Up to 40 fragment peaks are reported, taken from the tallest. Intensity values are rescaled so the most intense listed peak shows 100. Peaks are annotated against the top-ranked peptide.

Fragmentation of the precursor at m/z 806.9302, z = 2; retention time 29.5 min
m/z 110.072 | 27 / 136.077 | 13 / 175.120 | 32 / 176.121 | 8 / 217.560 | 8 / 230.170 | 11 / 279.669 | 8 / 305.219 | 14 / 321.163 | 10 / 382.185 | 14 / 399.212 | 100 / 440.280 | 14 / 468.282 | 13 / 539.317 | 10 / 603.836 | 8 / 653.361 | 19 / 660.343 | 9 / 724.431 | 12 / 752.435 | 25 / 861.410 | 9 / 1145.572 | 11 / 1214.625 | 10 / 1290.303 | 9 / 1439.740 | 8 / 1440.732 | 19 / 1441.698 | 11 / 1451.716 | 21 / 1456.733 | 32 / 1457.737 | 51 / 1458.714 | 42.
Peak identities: 175.120 is y1, 399.212 is y3, 861.410 is y7, 1145.572 is y10, 468.282 is b1, 539.317 is b2, 653.361 is b3, 752.435 is b4, 1214.625 is b8, 382.185 is y3-NH3, 440.280 is a1, 724.431 is a4, 110.072 is imm(H), 136.077 is imm(Y), 305.219 is whole tag
First choice: [TMTpro]-YANVIAYDHSR
Probability: 95%
Modifications: a TMTpro tag on the N-terminus
Monoisotopic mass: 1611.8330 Da
Backbone bonds with an ion: 6 of 10

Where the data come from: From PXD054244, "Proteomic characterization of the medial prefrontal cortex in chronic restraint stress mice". The analysed material came from Mus musculus. Recorded for this sample: material: medial prefrontal cortex. Proteolytic enzyme: trypsin. Data acquired on Orbitrap Fusion Lumos.